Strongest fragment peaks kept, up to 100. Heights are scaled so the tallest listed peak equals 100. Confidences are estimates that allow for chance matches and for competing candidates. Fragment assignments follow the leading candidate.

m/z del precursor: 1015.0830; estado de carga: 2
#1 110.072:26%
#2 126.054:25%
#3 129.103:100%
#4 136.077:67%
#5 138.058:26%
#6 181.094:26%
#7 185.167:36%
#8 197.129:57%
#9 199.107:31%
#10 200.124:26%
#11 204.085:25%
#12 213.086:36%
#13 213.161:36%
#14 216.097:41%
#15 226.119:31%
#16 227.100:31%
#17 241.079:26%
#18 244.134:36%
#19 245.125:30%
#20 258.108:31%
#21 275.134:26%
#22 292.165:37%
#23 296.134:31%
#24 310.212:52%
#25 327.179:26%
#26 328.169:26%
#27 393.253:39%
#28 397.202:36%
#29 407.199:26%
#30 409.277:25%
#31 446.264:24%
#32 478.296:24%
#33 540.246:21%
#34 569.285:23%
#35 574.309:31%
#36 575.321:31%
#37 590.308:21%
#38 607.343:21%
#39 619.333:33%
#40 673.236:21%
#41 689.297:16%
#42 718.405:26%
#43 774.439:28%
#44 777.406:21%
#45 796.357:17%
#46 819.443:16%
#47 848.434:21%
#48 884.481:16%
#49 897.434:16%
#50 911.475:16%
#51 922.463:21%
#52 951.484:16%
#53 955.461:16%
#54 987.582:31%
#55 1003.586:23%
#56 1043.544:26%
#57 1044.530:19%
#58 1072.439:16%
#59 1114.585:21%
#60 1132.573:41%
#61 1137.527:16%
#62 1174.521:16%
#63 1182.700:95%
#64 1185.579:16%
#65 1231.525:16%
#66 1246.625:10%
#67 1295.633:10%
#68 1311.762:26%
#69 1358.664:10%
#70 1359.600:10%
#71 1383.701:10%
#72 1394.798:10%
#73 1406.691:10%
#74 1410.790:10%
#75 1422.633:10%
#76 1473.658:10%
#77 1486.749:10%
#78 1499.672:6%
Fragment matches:
129.103 → y1-H2O
136.077 → Imm-Y
185.167 → a2
213.161 → b2
446.264 → y4
574.309 → y5
718.405 → b6
774.439 → y7
1182.700 → y11
1311.762 → y12
Proposed sequence: IVYKDVEPVIVSIQDAIK - probable, 90%
Monoisotopic mass: 2028.1507 Da; Explained intensity: 23%; Backbone bonds with an ion: 6 of 17; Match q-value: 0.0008

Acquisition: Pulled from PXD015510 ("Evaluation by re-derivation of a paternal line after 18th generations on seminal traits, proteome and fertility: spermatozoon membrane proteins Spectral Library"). The biological material was derived from Oryctolagus cuniculus cuniculus. Pooled sperm membrane protein extracts resolved by 1D SDS-PAGE, 5 gel slices in-gel trypsin digested; nanoLC C18 30-min gradient on TripleTOF 5600, data-dependent acquisition for SWATH spectral library. Experimental condition: strain: paternal line R; material: spermatozoa. The digesting enzyme was trypsin. MS instrument: TripleTOF 5600.